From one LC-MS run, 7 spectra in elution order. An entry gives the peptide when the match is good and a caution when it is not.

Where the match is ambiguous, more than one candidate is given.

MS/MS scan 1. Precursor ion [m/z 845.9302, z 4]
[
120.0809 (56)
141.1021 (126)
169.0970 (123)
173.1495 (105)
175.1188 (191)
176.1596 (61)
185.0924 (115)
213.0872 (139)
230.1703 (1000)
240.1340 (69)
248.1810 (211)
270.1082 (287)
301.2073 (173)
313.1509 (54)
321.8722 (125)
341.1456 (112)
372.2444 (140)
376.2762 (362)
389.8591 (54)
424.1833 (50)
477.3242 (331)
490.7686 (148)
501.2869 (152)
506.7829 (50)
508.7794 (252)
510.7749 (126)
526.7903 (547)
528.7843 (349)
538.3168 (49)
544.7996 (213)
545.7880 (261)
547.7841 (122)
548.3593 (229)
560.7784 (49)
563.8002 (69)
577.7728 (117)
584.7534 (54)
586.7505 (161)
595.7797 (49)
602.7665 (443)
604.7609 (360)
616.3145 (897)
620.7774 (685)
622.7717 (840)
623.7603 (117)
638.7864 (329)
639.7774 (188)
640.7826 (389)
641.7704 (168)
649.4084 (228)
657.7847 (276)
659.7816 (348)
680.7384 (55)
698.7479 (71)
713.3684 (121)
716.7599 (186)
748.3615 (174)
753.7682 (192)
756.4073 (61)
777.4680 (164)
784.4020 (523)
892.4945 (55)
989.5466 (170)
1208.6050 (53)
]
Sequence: (tmt)-AAEDPAPASSSSK(tmt)DS(ph)PAAAAAPDGATATK(tmt)
Assignment confidence: possible
Other possibilities: (tmt)-AAEDPAPAS(ph)SSSK(tmt)DSPAAAAAPDGATATK(tmt) (unlikely); (tmt)-AAEDPAPASS(ph)SSK(tmt)DSPAAAAAPDGATATK(tmt) (unlikely); (tmt)-AAEDPAPASSS(ph)SK(tmt)DSPAAAAAPDGATATK(tmt) (unlikely)
These differ only in where the modification sits.
Neutral mass: 3379.692 Da
Fragment ions, taking the likeliest candidate:
[
120.0809 (56) (unknown)
141.1021 (126) (unknown)
169.0970 (123) (unknown)
173.1495 (105) (unknown)
175.1188 (191) (unknown)
176.1596 (61) (unknown)
185.0924 (115) (unknown)
213.0872 (139) (unknown)
230.1703 (1000) (whole tag)
240.1340 (69) (internal APA)
248.1810 (211) (unknown)
270.1082 (287) (internal PDG)
301.2073 (173) (b1+)
313.1509 (54) (unknown)
321.8722 (125) (unknown)
341.1456 (112) (internal APDG)
372.2444 (140) (b2+)
376.2762 (362) (y1+)
389.8591 (54) (unknown)
424.1833 (50) (unknown)
477.3242 (331) (y2+)
490.7686 (148) (unknown)
501.2869 (152) (b3+)
506.7829 (50) (unknown)
508.7794 (252) (unknown)
510.7749 (126) (unknown)
526.7903 (547) (unknown)
528.7843 (349) (unknown)
538.3168 (49) (unknown)
544.7996 (213) (unknown)
545.7880 (261) (unknown)
547.7841 (122) (unknown)
548.3593 (229) (y3+)
560.7784 (49) (unknown)
563.8002 (69) (unknown)
577.7728 (117) (unknown)
584.7534 (54) (unknown)
586.7505 (161) (unknown)
595.7797 (49) (unknown)
602.7665 (443) (unknown)
604.7609 (360) (unknown)
616.3145 (897) (b4+)
620.7774 (685) (unknown)
622.7717 (840) (unknown)
623.7603 (117) (unknown)
638.7864 (329) (unknown)
639.7774 (188) (unknown)
640.7826 (389) (unknown)
641.7704 (168) (unknown)
649.4084 (228) (y4+)
657.7847 (276) (unknown)
659.7816 (348) (unknown)
680.7384 (55) (unknown)
698.7479 (71) (unknown)
713.3684 (121) (b5+)
716.7599 (186) (unknown)
748.3615 (174) (unknown)
753.7682 (192) (unknown)
756.4073 (61) (a6+)
777.4680 (164) (y6+)
784.4020 (523) (b6+)
892.4945 (55) (y7+)
989.5466 (170) (y8+)
1208.6050 (53) (unknown)
]

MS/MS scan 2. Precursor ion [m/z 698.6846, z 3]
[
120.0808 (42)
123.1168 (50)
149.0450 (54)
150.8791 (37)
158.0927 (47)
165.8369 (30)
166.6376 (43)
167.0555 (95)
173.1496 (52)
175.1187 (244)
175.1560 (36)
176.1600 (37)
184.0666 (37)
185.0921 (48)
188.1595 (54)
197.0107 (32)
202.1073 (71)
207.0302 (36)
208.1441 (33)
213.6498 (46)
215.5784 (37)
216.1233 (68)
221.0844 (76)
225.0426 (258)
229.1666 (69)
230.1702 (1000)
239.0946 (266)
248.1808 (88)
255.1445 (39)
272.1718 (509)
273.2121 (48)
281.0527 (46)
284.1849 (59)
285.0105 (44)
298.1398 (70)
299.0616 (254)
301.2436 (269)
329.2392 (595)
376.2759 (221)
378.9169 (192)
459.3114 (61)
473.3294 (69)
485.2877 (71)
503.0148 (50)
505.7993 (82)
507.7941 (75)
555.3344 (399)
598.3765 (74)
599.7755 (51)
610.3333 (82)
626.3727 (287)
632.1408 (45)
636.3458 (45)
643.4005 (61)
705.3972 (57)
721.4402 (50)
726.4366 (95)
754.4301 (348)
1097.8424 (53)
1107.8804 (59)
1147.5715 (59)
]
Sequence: (tmt)-VPEAQIT(ph)N(deam)SATPTTTPR
Assignment confidence: unlikely
Other possibilities: (tmt)-VPEAQITNSATPTTT(ph)PR with an M+1 precursor (unlikely); (tmt)-VPEAQITNSAT(ph)PTTTPR with an M+1 precursor (unlikely)
Neutral mass: 2093.032 Da
Fragment ions, taking the likeliest candidate:
[
120.0808 (42) (unknown)
123.1168 (50) (unknown)
149.0450 (54) (unknown)
150.8791 (37) (unknown)
158.0927 (47) (y1-NH3+)
165.8369 (30) (unknown)
166.6376 (43) (unknown)
167.0555 (95) (unknown)
173.1496 (52) (unknown)
175.1187 (244) (y1+)
175.1560 (36) (unknown)
176.1600 (37) (unknown)
184.0666 (37) (unknown)
185.0921 (48) (unknown)
188.1595 (54) (unknown)
197.0107 (32) (unknown)
202.1073 (71) (unknown)
207.0302 (36) (unknown)
208.1441 (33) (unknown)
213.6498 (46) (unknown)
215.5784 (37) (unknown)
216.1233 (68) (unknown)
221.0844 (76) (unknown)
225.0426 (258) (unknown)
229.1666 (69) (unknown)
230.1702 (1000) (whole tag)
239.0946 (266) (unknown)
248.1808 (88) (unknown)
255.1445 (39) (y2-NH3+)
272.1718 (509) (y2+)
273.2121 (48) (unknown)
281.0527 (46) (unknown)
284.1849 (59) (unknown)
285.0105 (44) (unknown)
298.1398 (70) (internal PEA)
299.0616 (254) (unknown)
301.2436 (269) (a1+)
329.2392 (595) (b1+)
376.2759 (221) (unknown)
378.9169 (192) (unknown)
459.3114 (61) (unknown)
473.3294 (69) (unknown)
485.2877 (71) (unknown)
503.0148 (50) (unknown)
505.7993 (82) (unknown)
507.7941 (75) (unknown)
555.3344 (399) (b3+)
598.3765 (74) (a4+)
599.7755 (51) (unknown)
610.3333 (82) (unknown)
626.3727 (287) (b4+)
632.1408 (45) (unknown)
636.3458 (45) (unknown)
643.4005 (61) (unknown)
705.3972 (57) (unknown)
721.4402 (50) (unknown)
726.4366 (95) (a5+)
754.4301 (348) (b5+)
1097.8424 (53) (unknown)
1107.8804 (59) (unknown)
1147.5715 (59) (unknown)
]

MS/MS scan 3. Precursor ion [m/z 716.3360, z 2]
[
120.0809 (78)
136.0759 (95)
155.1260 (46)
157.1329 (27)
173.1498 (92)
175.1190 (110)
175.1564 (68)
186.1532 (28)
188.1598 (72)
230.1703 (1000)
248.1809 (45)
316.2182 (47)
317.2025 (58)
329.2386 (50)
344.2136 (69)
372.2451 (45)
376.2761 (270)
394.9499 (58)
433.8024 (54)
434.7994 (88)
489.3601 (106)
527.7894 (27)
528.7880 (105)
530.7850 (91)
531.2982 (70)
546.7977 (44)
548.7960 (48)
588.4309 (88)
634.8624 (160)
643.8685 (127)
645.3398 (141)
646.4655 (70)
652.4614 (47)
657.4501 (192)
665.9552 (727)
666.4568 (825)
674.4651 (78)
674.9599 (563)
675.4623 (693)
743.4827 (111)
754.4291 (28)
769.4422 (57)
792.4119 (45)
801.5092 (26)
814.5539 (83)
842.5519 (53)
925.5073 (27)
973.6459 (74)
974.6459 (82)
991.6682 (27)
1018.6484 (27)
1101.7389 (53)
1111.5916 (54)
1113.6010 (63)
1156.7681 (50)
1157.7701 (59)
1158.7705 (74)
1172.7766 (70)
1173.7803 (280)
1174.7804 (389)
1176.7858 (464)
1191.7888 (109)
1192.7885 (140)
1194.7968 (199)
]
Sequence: none found
Neutral mass: 1430.657 Da

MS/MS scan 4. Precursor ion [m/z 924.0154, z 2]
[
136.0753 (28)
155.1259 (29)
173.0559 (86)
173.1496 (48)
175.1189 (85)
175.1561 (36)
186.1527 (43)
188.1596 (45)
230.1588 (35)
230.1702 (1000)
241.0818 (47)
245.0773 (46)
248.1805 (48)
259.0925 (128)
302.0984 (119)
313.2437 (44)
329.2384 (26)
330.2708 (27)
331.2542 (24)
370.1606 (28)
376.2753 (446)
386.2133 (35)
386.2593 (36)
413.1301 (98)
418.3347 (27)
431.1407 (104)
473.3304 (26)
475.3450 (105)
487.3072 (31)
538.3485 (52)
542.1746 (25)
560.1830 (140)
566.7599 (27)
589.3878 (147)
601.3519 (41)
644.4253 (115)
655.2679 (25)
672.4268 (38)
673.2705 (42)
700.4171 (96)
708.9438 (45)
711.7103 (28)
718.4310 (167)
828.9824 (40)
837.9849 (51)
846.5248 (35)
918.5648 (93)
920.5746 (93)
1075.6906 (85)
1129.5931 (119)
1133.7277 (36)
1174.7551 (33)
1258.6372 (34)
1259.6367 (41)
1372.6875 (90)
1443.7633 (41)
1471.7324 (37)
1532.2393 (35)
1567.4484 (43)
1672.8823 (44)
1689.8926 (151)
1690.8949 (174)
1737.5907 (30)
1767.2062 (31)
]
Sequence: GDEEELVK(tmt)ENVK(tmt)
Assignment confidence: confident
Chemical formula: C74[13C]8H137N17[15N]2O28
Share of listed intensity explained: 68%
Neutral mass: 1846.016 Da
Order not fixed by the main ion series: G1-D2
Fragment ions:
[
136.0753 (28) (unknown)
155.1259 (29) (unknown)
173.0559 (86) (b2+)
173.1496 (48) (unknown)
175.1189 (85) (unknown)
175.1561 (36) (unknown)
186.1527 (43) (unknown)
188.1596 (45) (unknown)
230.1588 (35) (unknown)
230.1702 (1000) (whole tag)
241.0818 (47) (internal EE-H2O)
245.0773 (46) (internal DE)
248.1805 (48) (unknown)
259.0925 (128) (internal EE)
302.0984 (119) (b3+)
313.2437 (44) (unknown)
329.2384 (26) (unknown)
330.2708 (27) (unknown)
331.2542 (24) (unknown)
370.1606 (28) (unknown)
376.2753 (446) (y1+)
386.2133 (35) (unknown)
386.2593 (36) (unknown)
413.1301 (98) (b4-H2O+)
418.3347 (27) (unknown)
431.1407 (104) (b4+)
473.3304 (26) (unknown)
475.3450 (105) (y2+)
487.3072 (31) (internal K(tmt)E)
538.3485 (52) (unknown)
542.1746 (25) (b5-H2O+)
560.1830 (140) (b5+)
566.7599 (27) (unknown)
589.3878 (147) (y3+)
601.3519 (41) (internal K(tmt)EN)
644.4253 (115) (y7++)
655.2679 (25) (unknown)
672.4268 (38) (unknown)
673.2705 (42) (b6+)
700.4171 (96) (y4-H2O+)
708.9438 (45) (y8++)
711.7103 (28) (unknown)
718.4310 (167) (y4+)
828.9824 (40) (y10-H2O++)
837.9849 (51) (y10++)
846.5248 (35) (unknown)
918.5648 (93) (unknown)
920.5746 (93) (unknown)
1075.6906 (85) (y5+)
1129.5931 (119) (b8+)
1133.7277 (36) (unknown)
1174.7551 (33) (y6+)
1258.6372 (34) (b9+)
1259.6367 (41) (b9+ isotope)
1372.6875 (90) (b10+)
1443.7633 (41) (unknown)
1471.7324 (37) (unknown)
1532.2393 (35) (unknown)
1567.4484 (43) (unknown)
1672.8823 (44) (unknown)
1689.8926 (151) (unknown)
1690.8949 (174) (unknown)
1737.5907 (30) (unknown)
1767.2062 (31) (unknown)
]

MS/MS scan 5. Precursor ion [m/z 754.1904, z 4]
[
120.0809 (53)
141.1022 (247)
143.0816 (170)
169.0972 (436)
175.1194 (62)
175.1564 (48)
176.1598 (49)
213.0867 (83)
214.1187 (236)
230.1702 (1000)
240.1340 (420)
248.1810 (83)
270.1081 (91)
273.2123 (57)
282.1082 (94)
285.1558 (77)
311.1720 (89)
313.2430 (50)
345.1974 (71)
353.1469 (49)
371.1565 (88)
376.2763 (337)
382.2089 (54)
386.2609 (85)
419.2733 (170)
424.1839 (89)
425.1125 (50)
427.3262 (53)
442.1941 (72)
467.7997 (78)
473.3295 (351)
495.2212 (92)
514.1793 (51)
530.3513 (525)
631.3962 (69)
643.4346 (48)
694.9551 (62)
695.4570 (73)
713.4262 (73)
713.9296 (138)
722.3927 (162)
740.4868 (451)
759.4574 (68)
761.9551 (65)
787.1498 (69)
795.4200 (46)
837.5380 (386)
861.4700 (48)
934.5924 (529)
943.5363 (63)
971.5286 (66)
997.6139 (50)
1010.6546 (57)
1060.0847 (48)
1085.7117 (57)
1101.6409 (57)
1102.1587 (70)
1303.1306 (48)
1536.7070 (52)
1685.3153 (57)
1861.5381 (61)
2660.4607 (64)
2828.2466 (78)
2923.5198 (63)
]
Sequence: DSPAAAAAPDGATATK(tmt)PK(tmt)PPPIGPK(tmt)
Assignment confidence: probable
Chemical formula: C127[13C]12H228N31[15N]3O39
Share of listed intensity explained: 64%
Neutral mass: 3012.732 Da
Order not fixed by the main ion series: D1-A4, P9-K16, P17-K18
Fragment ions:
[
120.0809 (53) (unknown)
141.1022 (247) (unknown)
143.0816 (170) (unknown)
169.0972 (436) (unknown)
175.1194 (62) (unknown)
175.1564 (48) (unknown)
176.1598 (49) (unknown)
213.0867 (83) (unknown)
214.1187 (236) (internal AAA)
230.1702 (1000) (whole tag)
240.1340 (420) (internal PAA)
248.1810 (83) (unknown)
270.1081 (91) (internal PDG)
273.2123 (57) (unknown)
282.1082 (94) (b3-H2O+)
285.1558 (77) (internal AAAA)
311.1720 (89) (internal PAAA)
313.2430 (50) (unknown)
345.1974 (71) (unknown)
353.1469 (49) (b4-H2O+)
371.1565 (88) (b4+)
376.2763 (337) (y1+)
382.2089 (54) (internal PAAAA)
386.2609 (85) (unknown)
419.2733 (170) (y6++)
424.1839 (89) (b5-H2O+)
425.1125 (50) (unknown)
427.3262 (53) (unknown)
442.1941 (72) (b5+)
467.7997 (78) (y7++)
473.3295 (351) (y2+)
495.2212 (92) (b6-H2O+)
514.1793 (51) (unknown)
530.3513 (525) (y3+)
631.3962 (69) (internal TATK(tmt))
643.4346 (48) (y4+)
694.9551 (62) (y9++)
695.4570 (73) (y9++ isotope)
713.4262 (73) (unknown)
713.9296 (138) (unknown)
722.3927 (162) (unknown)
740.4868 (451) (y5+)
759.4574 (68) (unknown)
761.9551 (65) (unknown)
787.1498 (69) (y17+++)
795.4200 (46) (unknown)
837.5380 (386) (y6+)
861.4700 (48) (unknown)
934.5924 (529) (y7+)
943.5363 (63) (unknown)
971.5286 (66) (unknown)
997.6139 (50) (unknown)
1010.6546 (57) (unknown)
1060.0847 (48) (unknown)
1085.7117 (57) (unknown)
1101.6409 (57) (unknown)
1102.1587 (70) (unknown)
1303.1306 (48) (unknown)
1536.7070 (52) (unknown)
1685.3153 (57) (unknown)
1861.5381 (61) (unknown)
2660.4607 (64) (unknown)
2828.2466 (78) (unknown)
2923.5198 (63) (unknown)
]

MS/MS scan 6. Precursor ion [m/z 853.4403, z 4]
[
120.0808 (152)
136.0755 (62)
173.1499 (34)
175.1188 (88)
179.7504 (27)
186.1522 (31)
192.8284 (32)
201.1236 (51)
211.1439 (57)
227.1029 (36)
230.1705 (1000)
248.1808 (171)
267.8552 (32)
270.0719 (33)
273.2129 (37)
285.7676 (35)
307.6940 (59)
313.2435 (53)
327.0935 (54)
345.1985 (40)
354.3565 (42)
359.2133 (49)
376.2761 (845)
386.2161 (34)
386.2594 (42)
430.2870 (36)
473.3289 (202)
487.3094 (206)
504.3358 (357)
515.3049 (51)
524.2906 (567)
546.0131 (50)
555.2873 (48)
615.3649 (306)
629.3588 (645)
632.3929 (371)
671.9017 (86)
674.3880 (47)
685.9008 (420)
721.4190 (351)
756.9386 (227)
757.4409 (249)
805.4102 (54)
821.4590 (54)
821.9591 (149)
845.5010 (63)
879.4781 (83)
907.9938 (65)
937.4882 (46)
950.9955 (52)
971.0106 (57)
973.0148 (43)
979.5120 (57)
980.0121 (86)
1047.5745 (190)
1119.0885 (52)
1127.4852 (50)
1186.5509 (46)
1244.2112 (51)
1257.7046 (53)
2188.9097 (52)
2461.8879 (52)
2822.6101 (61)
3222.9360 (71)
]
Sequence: (tmt)-ESEK(tmt)DPLIAAEN(deam)GS(ph)GVLSDGGGGVQQK(tmt)
Assignment confidence: likely
Neutral mass: 3409.732 Da
Fragment ions:
[
120.0808 (152) (unknown)
136.0755 (62) (unknown)
173.1499 (34) (unknown)
175.1188 (88) (unknown)
179.7504 (27) (unknown)
186.1522 (31) (unknown)
192.8284 (32) (unknown)
201.1236 (51) (internal LS)
211.1439 (57) (internal PL)
227.1029 (36) (unknown)
230.1705 (1000) (whole tag)
248.1808 (171) (unknown)
267.8552 (32) (unknown)
270.0719 (33) (unknown)
273.2129 (37) (unknown)
285.7676 (35) (unknown)
307.6940 (59) (unknown)
313.2435 (53) (unknown)
327.0935 (54) (unknown)
345.1985 (40) (unknown)
354.3565 (42) (unknown)
359.2133 (49) (b1+)
376.2761 (845) (y1+)
386.2161 (34) (unknown)
386.2594 (42) (unknown)
430.2870 (36) (unknown)
473.3289 (202) (unknown)
487.3094 (206) (y2-NH3+)
504.3358 (357) (y2+)
515.3049 (51) (unknown)
524.2906 (567) (b5++)
546.0131 (50) (unknown)
555.2873 (48) (unknown)
615.3649 (306) (y3-NH3+)
629.3588 (645) (b7++)
632.3929 (371) (y3+)
671.9017 (86) (unknown)
674.3880 (47) (unknown)
685.9008 (420) (b8++)
721.4190 (351) (b9++)
756.9386 (227) (b10++)
757.4409 (249) (b10++ isotope)
805.4102 (54) (unknown)
821.4590 (54) (b11++)
821.9591 (149) (unknown)
845.5010 (63) (y6+)
879.4781 (83) (unknown)
907.9938 (65) (unknown)
937.4882 (46) (unknown)
950.9955 (52) (unknown)
971.0106 (57) (unknown)
973.0148 (43) (unknown)
979.5120 (57) (unknown)
980.0121 (86) (unknown)
1047.5745 (190) (b5+)
1119.0885 (52) (unknown)
1127.4852 (50) (unknown)
1186.5509 (46) (unknown)
1244.2112 (51) (unknown)
1257.7046 (53) (b7+)
2188.9097 (52) (unknown)
2461.8879 (52) (unknown)
2822.6101 (61) (unknown)
3222.9360 (71) (unknown)
]

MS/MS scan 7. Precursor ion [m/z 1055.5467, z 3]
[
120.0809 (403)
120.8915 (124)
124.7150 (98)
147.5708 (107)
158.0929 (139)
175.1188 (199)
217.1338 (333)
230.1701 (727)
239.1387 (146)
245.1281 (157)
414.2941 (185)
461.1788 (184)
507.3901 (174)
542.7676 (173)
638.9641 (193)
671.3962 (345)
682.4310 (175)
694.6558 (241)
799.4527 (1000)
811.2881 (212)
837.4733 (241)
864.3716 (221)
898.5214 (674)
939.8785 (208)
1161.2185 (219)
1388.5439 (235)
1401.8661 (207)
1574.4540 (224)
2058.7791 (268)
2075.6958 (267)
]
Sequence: (tmt)-AIAGEAGVPFFSISGSEFVEM(ox)FVGVGASR with an M+1 precursor
Assignment confidence: possible
Neutral mass: 3163.618 Da (M+1 peak)
Fragment ions:
[
120.0809 (403) (F immonium)
120.8915 (124) (unknown)
124.7150 (98) (unknown)
147.5708 (107) (unknown)
158.0929 (139) (y1-NH3+)
175.1188 (199) (y1+)
217.1338 (333) (unknown)
230.1701 (727) (whole tag)
239.1387 (146) (unknown)
245.1281 (157) (y2-NH3+)
414.2941 (185) (b2+)
461.1788 (184) (unknown)
507.3901 (174) (unknown)
542.7676 (173) (unknown)
638.9641 (193) (unknown)
671.3962 (345) (b5+)
682.4310 (175) (unknown)
694.6558 (241) (unknown)
799.4527 (1000) (b7+)
811.2881 (212) (unknown)
837.4733 (241) (unknown)
864.3716 (221) (unknown)
898.5214 (674) (b8+)
939.8785 (208) (unknown)
1161.2185 (219) (unknown)
1388.5439 (235) (unknown)
1401.8661 (207) (unknown)
1574.4540 (224) (unknown)
2058.7791 (268) (unknown)
2075.6958 (267) (unknown)
]

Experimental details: This sample is of Arabidopsis thaliana origin. The study asks how the thylakoid kinase STN7 affects leaf senescence in Arabidopsis. Thylakoid membrane proteomes and phosphoproteomes from wild type and stn7 mutant leaves across senescence were compared using 6-plex TMT labelling, with all conditions mixed in each run. Protein digestion was performed with trypsin. Recorded on Q Exactive.